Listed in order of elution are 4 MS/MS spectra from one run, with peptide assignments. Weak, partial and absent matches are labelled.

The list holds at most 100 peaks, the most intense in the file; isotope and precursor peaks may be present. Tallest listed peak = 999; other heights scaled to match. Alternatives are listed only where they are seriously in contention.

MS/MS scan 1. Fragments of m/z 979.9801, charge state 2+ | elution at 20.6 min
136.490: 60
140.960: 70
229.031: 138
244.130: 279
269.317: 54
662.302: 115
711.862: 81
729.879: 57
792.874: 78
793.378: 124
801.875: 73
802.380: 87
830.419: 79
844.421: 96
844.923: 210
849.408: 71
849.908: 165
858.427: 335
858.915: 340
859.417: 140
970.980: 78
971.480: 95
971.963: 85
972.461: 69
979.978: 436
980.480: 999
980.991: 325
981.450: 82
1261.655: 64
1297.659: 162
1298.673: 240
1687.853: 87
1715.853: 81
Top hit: GKDSHHPARTAHYGSLPQ - 60%
Observed mass: 1957.946 Da
Assignments: 858.427 [b16^2], 244.130 [y2], 1298.673 [y12+i], 849.908 [b16-NH3^2], 1297.659 [y12], 793.378 [b15-NH3^2], 662.302 [b6], 971.480 [parent-H2O^2+i], 1687.853 [a16], 802.380 [b15^2+i], 1715.853 [b16], 792.874 [b15-H2O^2], 970.980 [parent-H2O^2], 801.875 [b15^2], 849.408 [b16-H2O^2]

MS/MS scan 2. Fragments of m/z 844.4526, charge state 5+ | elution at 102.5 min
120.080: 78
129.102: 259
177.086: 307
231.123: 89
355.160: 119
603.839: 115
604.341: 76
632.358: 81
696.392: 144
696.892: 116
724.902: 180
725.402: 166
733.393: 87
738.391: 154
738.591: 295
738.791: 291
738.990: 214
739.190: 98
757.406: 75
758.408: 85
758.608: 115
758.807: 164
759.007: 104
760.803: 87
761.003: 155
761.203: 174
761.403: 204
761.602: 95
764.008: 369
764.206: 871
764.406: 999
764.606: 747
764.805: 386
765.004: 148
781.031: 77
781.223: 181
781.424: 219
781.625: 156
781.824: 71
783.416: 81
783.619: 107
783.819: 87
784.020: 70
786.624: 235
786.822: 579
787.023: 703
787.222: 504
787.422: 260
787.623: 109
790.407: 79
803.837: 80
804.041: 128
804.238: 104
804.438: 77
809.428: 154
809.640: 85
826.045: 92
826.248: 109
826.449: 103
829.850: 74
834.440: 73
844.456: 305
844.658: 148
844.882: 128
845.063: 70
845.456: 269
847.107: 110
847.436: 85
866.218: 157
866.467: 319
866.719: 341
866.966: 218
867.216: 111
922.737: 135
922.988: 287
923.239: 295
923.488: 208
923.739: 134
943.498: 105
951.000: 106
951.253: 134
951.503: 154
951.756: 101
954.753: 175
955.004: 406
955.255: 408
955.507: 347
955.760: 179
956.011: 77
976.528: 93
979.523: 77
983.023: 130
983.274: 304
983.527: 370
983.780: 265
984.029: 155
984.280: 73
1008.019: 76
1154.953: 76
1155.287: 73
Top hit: none found
Observed mass: 4217.227 Da

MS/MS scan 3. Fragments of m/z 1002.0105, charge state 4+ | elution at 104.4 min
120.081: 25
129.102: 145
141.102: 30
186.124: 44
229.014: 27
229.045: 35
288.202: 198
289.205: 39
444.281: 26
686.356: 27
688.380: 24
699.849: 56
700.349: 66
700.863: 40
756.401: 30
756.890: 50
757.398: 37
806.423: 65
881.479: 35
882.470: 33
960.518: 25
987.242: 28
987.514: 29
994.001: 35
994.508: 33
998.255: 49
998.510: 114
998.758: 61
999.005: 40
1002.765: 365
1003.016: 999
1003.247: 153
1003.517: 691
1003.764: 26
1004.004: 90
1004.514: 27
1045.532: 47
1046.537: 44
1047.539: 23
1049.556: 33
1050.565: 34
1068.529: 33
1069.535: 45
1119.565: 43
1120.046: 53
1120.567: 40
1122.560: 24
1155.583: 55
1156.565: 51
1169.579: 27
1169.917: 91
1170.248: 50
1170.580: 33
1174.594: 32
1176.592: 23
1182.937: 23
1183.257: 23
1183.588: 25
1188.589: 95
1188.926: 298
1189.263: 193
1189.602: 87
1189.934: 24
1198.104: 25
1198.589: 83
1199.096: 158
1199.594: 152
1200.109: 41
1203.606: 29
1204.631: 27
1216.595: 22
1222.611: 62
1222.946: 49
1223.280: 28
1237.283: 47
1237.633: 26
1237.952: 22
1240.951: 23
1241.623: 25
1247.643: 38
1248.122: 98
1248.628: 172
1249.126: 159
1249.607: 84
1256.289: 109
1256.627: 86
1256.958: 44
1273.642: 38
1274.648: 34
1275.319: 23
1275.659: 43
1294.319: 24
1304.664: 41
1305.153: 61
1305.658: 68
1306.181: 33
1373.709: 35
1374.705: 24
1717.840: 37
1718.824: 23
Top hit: KLTTPTYGDLNH(+57.02)LVSATMSGVTTC(+57.02)LRFPGQLNADLR - 30%; KLTTPTYGD(+57.02)LNHLVSATMSGVTTC(+57.02)LRFPGQLNADLR - 5%
The peaks do not settle the modification site.
Observed mass: 4004.013 Da
Assignments, assuming the first: 288.202 [y2], 700.349 [b12^2+i], 699.849 [b12^2], 1155.583 [y31^3], 289.205 [y2+i], 1247.643 [y23^2], 994.001 [y18-H2O^2], 994.508 [y18-H2O^2+i], 1068.529 [y19^2], 756.401 [b13^2], 1204.631 [b11], 444.281 [b4], 1198.104 [y22^2], 120.081 [F immonium], 1122.560 [b21^2]

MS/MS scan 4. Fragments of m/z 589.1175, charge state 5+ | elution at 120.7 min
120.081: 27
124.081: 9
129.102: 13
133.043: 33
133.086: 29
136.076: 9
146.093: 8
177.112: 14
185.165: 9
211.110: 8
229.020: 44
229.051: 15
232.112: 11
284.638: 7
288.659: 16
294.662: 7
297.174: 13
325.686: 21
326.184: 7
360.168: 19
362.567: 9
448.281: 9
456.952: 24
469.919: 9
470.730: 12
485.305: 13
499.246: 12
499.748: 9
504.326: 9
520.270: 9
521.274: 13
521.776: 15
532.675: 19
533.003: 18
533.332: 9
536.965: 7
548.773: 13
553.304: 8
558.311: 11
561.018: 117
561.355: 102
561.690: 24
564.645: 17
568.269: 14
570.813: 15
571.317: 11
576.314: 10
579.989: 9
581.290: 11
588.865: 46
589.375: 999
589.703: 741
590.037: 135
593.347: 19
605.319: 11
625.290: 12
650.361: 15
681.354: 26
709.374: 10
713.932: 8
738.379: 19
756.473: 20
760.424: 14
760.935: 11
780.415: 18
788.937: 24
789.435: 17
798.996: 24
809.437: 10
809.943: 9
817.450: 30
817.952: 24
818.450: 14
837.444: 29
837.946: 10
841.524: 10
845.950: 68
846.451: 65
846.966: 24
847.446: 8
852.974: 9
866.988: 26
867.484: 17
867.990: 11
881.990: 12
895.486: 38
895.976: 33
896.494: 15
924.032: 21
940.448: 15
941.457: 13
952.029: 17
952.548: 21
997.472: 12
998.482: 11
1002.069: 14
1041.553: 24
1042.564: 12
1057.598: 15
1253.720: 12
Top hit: KLHVDPE(+57.02)NFRLLGNVLVC(+57.02)VLAHHFG - 40%; KLHVD(+57.02)PENFRLLGNVLVC(+57.02)VLAHHFG - 20%
The peaks do not settle the modification site.
Observed mass: 2940.551 Da
Assignments, assuming the first: 845.950 [b14^2], 846.451 [b14^2+i], 895.486 [b15^2], 133.043 [C(cam) immonium], 837.444 [b14-NH3^2], 120.081 [F immonium], 681.354 [y6], 788.937 [b13^2], 593.347 [b5], 360.168 [y3], 780.415 [y7], 789.435 [b13^2+i], 952.029 [b16^2], 288.659 [b5-NH3^2], 940.448 [y8], 760.424 [b12^2], 568.269 [y5], 297.174 [b5^2], 941.457 [y8+i], 470.730 [y8^2], 837.946 [b14-NH3^2+i], 576.314 [b5-NH3], 520.270 [y9^2], 284.638 [y5^2]

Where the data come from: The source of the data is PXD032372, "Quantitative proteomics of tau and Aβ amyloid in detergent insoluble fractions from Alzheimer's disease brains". Species sampled: Homo sapiens. Sample conditions: material: frontal cortex; clinical group: Alzheimer's disease. Proteolytic enzyme: Lys-N. Fragmentation: HCD; instrument: Orbitrap Eclipse.